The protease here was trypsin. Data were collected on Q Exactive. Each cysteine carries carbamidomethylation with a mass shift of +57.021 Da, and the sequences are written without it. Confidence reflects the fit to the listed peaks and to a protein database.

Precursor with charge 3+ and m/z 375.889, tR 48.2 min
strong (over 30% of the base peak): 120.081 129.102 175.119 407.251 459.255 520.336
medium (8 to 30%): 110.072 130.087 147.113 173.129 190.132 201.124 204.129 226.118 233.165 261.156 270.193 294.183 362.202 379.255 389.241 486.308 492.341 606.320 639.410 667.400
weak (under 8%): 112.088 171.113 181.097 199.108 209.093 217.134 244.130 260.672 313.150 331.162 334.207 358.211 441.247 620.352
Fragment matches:
* 147.11 = y1
* 261.16 = y2
* 362.20 = y3
* 459.26 = y4
* 606.32 = y5
* 270.19 = b2
* 407.25 = b3
* 204.13 = b3(2+)
* 520.34 = b4
* 260.67 = b4(2+)
* 667.40 = b5
* 334.21 = b5(2+)
* 129.10 = y1-18
* 130.09 = y1-17
* 244.13 = y2-17
* 441.25 = y4-18
* 389.24 = b3-18
* 379.26 = a3
* 492.34 = a4
* 639.41 = a5
* 171.11 = internal-PT-28
* 181.10 = internal-PT-18
* 199.11 = internal-PT
* 313.15 = internal-PTN
* 358.21 = internal-IFP
* 110.07 = imm H
* 112.09 = imm R-17
* 120.08 = imm F
Best match: RLHIFPTNK
Confidence: confident, 99%
Alternative assignments: -
Modified residues: none
Molecular formula: C52H84N16O12
Calculated mass: 1124.6455 Da
Share of listed intensity explained: 82%
Backbone bonds with an ion: 7 of 8
Measured neutral mass: 1124.645 Da
Order not fixed by the main ion series: R1-L2